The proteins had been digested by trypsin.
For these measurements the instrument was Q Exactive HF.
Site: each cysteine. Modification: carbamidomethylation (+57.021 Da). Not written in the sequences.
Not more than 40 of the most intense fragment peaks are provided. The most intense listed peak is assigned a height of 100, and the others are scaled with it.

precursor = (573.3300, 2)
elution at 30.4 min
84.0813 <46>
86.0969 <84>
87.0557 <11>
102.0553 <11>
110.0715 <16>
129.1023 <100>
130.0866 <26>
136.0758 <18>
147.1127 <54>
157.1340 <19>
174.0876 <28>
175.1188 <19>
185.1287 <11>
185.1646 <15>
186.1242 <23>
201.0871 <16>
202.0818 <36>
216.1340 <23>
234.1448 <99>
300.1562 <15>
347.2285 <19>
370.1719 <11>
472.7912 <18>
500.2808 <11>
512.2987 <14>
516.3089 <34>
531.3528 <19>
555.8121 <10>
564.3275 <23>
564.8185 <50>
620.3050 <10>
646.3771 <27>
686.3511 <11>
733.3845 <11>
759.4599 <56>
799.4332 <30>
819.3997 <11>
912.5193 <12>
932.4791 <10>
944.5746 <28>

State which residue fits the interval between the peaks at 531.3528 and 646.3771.
The difference is 115.0243, which corresponds to aspartate (D), residue mass 115.0269.

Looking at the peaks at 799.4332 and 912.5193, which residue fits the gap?
Gap of 113.0861 observed, consistent with residue mass 113.0841 for leucine or isoleucine (L/I).

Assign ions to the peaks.
147.1127 y1 | 234.1448 y2 | 347.2285 y3 | 531.3528 y5 | 646.3771 y6 | 759.4599 y7 | 944.5746 y9 | 472.7912 y9^2 | 516.3089 y10^2 | 202.0818 b2 | 500.2808 b5 | 686.3511 b7 | 799.4332 b8 | 912.5193 b9 | 129.1023 y1-18 | 130.0866 y1-17 | 216.1340 y2-18 | 370.1719 b4-17 | 87.0557 a1 | 174.0876 a2 | 564.3275 precursor-18^2 | 564.8185 precursor-17^2 | 157.1340 internal AL-28 | 185.1287 internal AL | 186.1242 internal GK | 300.1562 internal LDA | 84.0813 imm. K-17 | 86.0969 imm. L/I

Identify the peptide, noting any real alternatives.
NSGKLDALISK, 99%

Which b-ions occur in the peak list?
b2, b5, b7, b8 and b9.

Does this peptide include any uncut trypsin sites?
1, after K4.